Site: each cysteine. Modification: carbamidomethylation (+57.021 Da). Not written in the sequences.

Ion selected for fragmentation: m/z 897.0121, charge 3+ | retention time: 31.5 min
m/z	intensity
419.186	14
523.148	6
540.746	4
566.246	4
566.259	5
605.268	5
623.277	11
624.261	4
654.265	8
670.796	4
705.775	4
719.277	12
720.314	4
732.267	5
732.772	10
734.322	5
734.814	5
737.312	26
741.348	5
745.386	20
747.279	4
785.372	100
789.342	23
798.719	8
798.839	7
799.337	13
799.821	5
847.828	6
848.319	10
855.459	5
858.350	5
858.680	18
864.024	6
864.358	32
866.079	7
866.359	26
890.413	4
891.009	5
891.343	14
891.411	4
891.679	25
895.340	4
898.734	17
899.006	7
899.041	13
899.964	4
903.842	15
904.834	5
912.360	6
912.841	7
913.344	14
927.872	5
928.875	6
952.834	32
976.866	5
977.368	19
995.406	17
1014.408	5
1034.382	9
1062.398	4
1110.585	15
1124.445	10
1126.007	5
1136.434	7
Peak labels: y3 = 419.19; b10-H3PO4++ = 540.75; y4 = 566.26; y5-H2O = 605.27; y5 = 623.28; b11++ = 654.27; b13-H3PO4++ = 734.32; y6 = 737.31; y12-H2O++ = 747.28; b7 = 785.37; b14-H3PO4++ = 798.84; b14-H3PO4++ isotope = 799.34; b14++ = 847.83; prec-H3PO4+++ = 864.36; y7 = 866.36; prec-H2O+++ = 891.01; prec-NH3+++ = 891.34; prec-NH3+++ isotope = 891.68; b15-NH3++ = 903.84; b15++ = 912.36; b16-H3PO4++ = 927.87; y15++ = 952.83; b16++ = 976.87; y8 = 995.41; b18++ = 1062.40; y9 = 1124.45
Peptide: IDRGEDVPS(ph)EEEEEEENGFEDR
Probability correct: 0.90
Alternatives: n/a
Modifications: phosphorylation on S9
Elemental formula: C105H158N29O52P
Calculated monoisotopic mass: 2688.0348 Da
Precursor error: -7.6 ppm
Matched intensity: 56%
Backbone bonds with an ion: 9 of 21
Cleavage: one end was not made by the enzyme

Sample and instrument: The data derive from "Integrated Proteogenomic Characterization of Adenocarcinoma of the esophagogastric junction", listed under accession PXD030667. The sample was obtained from Homo sapiens. Protease for the digest: trypsin. Which instrument? autoflex.